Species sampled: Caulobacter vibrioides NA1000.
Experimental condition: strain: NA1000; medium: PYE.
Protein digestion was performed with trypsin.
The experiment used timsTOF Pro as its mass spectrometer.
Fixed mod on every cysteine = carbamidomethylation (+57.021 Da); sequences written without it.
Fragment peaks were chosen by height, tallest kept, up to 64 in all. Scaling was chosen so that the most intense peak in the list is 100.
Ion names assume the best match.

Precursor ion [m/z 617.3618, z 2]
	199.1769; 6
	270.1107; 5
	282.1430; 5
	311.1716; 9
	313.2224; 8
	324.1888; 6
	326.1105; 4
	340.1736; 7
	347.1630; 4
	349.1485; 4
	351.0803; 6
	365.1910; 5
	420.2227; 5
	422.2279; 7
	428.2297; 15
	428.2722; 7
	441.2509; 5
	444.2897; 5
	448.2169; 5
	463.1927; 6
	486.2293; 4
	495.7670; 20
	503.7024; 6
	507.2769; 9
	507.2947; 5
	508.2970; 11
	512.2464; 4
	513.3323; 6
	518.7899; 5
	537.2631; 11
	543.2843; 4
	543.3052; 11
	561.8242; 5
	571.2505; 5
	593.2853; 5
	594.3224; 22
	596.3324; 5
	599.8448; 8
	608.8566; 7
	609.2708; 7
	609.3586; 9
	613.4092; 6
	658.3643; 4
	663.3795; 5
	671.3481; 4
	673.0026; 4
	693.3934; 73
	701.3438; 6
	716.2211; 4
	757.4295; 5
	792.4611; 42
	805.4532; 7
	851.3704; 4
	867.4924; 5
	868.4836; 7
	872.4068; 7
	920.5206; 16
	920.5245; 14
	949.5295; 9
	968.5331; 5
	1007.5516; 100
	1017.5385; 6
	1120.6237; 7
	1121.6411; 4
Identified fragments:
- 507.2947: y(5)
- 594.3224: y(6) +S
- 693.3934: y(7) +V
- 792.4611: y(8) +V
- 920.5206: y(9) +Q
- 1007.5516: y(10) +S
- 495.7670: y(10)-NH3++
- 349.1485: int SGFG
Top candidate: ILSQVVSGFGVK - secure, 99%
Elemental formula: C57H96N14O16
Calculated mass: 1232.7129 Da
Share of listed intensity explained: 44%
Bond coverage: 6 of 11
From protein: Single domain receiver protein CleA (cleA, A0A0H3C5X2)
Protein's organism: Caulobacter vibrioides
Specificity: one end was not made by the enzyme